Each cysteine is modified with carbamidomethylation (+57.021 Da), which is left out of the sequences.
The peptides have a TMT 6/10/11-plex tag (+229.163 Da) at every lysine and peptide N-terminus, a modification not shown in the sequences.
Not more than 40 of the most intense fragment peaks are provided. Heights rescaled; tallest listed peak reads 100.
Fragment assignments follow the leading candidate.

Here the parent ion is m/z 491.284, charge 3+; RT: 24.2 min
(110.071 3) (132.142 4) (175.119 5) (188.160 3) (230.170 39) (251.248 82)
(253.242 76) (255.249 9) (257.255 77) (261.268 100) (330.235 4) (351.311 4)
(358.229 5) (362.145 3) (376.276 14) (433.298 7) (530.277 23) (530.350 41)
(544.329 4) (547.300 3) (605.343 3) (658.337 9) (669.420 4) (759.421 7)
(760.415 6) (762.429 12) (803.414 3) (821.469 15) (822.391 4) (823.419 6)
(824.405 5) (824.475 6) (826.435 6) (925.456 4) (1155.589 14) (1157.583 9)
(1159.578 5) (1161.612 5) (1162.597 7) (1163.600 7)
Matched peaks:
mz,ion
230.170,tag ion
330.235,a1
358.229,b1
376.276,y1
433.298,y2
530.277,b3
530.350,y3
658.337,b4
669.420,y4-NH3
Proposed sequence: QGDQQRPGK
Est. probability: 99%
Other candidates: none found
Monoisotopic mass: 1470.8309 Da; Bonds covered: 6 of 8; From protein: Calpain-5 (MGAL_10B053571, A0A8B6ENN8); Protein positions: 124-132; Taxon: Mytilus galloprovincialis; Residues whose order the peaks leave open: G2-D3, Q5-R6

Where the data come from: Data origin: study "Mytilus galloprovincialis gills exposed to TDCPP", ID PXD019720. Source species: Mytilus galloprovincialis. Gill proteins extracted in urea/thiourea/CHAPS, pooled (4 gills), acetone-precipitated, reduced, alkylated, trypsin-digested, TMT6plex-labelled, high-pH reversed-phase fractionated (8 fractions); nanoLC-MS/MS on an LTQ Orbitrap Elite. Experimental condition: run type: fraction series; material: gills; mixed conditions: control, solvent control (acetone) and TDCPP 10 µg/L at 7 and 28 days; extract: high pH reversed-phase peptide fraction; fraction: fraction 4. enzyme=trypsin. Analysis was carried out on LTQ Orbitrap Elite.